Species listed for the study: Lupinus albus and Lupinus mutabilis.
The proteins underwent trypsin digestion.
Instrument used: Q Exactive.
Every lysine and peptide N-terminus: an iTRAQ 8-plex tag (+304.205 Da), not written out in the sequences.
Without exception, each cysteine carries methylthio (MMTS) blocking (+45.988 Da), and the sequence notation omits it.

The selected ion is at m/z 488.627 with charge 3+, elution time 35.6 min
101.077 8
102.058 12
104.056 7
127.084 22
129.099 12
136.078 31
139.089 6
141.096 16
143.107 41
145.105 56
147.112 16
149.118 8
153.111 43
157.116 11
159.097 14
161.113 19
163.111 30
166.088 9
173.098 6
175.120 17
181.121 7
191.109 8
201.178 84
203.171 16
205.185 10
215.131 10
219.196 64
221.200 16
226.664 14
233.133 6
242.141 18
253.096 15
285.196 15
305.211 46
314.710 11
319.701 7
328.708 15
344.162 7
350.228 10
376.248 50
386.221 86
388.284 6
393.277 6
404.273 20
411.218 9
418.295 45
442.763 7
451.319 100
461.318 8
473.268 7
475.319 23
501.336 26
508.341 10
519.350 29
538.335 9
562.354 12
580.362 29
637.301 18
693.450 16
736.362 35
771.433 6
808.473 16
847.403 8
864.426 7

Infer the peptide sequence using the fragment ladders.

Taking the precursor at m/z 488.627 with its charge of 3+, we get a neutral mass of 1462.859 Da.

y fragments, read from the C-terminus, starting with one water and one proton (19.018):
y1 451.319: +432.301 = K(+304.21)
y2 580.362: +129.043 = E
y3 693.450: +113.088 = L/I
y4 808.473: +115.023 = D
Whole peptide (MH+) minus the last y ion: 655.39 = a gap of unknown composition

b series, read from the N-terminus, beginning at a proton (1.007):
b1 418.295: +417.288 = L/I with the terminal +304.21
b2 519.350: +101.055 = T
b4 771.433: +252.083 = a mass that would fit D + H
Taking water and the last b ion from MH+ leaves 674.42 = a gap of unknown composition

Across the two ladders, b 519.350 to the complement of y 808.473: 137.05 = H

It matches LTHDLEK, which is 1462.861 Da by calculation. Note that the steps do not separate L from I.

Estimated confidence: 99%
Marked peaks: 319.70 b(3)-H2O++; 328.71 b(3)++; 386.22 b(4)++; 418.30 b(1); 442.76 b(5)++; 451.32 y(1); 473.27 y(5)++; 501.34 b(2)-H2O; 519.35 b(2); 562.35 y(2)-H2O; 580.36 y(2); 693.45 y(3); 771.43 b(4); 808.47 y(4)